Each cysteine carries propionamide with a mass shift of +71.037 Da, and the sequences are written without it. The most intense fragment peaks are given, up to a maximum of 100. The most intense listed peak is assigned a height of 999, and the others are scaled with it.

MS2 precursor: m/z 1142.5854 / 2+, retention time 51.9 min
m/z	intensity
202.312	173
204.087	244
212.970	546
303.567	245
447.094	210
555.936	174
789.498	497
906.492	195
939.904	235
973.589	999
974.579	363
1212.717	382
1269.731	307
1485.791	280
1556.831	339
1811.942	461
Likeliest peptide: ASDAQPSAASEGPAAPSPPPPLLR (0.90)
Modified residues: none
Formula: C99H158N28O34
Mass error: +2.9 ppm
Explained intensity: 61%
Backbone bonds with an ion: 7 of 23
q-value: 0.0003
Protein match: Synaptic vesicle membrane protein VAT-1 homolog (VAT1, F1MUP9)
Protein positions: 35-58
Organism: Bos taurus
Specificity: one end was not made by the enzyme
Stretches of unproven order: A1-Q5, P6-A8, S10-E11, P13-A15, P16-S17, P18-R24
Matched peaks: y9 973.589, y7 789.498, y19 1811.942, y12 1212.717, y16 1556.831, y13 1269.731, y15 1485.791, y19^2+ 906.492

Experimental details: The origin of the sample is Bos taurus. Kidney cortex and medulla powder was lysed, separated by SDS-PAGE, and each lane cut into 10 slices for in-gel trypsin digestion. Peptides were run on EASY-nLC 1200 C18 nanoLC with a Q Exactive HF Orbitrap; slice data merged per animal. Conditions of this sample: strain: German Holstein; material: kidney cortex and medulla; medium: total mixed ration, 15% crude protein. The digest was prepared with trypsin. The spectra were recorded on Q Exactive HF.